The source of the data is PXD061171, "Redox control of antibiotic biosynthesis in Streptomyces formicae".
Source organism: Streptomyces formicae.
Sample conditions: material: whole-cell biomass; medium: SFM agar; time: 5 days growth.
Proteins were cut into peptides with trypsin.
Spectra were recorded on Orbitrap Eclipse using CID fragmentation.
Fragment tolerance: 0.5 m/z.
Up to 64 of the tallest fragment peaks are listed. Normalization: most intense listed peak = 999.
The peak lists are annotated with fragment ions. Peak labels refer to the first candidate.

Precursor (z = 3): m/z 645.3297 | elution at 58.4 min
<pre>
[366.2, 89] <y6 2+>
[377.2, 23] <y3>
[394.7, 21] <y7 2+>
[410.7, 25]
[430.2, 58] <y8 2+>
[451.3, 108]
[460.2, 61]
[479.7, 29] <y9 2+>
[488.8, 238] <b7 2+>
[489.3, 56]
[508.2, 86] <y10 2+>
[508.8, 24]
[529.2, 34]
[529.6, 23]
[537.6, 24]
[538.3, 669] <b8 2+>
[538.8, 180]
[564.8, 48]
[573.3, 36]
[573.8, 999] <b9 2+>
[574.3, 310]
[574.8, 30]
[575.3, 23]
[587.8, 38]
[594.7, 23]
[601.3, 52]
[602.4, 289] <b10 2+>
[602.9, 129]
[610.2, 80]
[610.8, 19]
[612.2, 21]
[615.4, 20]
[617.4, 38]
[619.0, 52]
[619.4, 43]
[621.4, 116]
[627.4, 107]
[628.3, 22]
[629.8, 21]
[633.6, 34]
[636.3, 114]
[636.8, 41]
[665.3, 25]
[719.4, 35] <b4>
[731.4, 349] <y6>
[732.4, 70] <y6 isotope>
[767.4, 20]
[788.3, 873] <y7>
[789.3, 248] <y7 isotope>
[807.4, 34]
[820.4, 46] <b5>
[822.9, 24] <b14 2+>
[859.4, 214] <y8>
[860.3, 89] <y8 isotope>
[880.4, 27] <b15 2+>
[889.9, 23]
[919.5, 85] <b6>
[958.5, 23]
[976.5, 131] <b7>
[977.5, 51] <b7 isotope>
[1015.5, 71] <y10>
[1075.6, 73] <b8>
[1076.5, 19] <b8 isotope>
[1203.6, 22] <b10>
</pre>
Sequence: (+304.21)-LDADTVGVAGPEQSDR
Estimated confidence: 99%
Elemental formula: C74[13C]7H133N21[15N]2O31 | Error: -2.1 ppm | Bonds covered: 10 of 15 | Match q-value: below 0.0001 | Protein: Cytochrome P450 (KY5_6246, A0A291QIF7) | Species: Streptomyces formicae | Precursor neutral mass: 1932.967 Da | Residues the ladder does not order: L1-D4, P11-Q13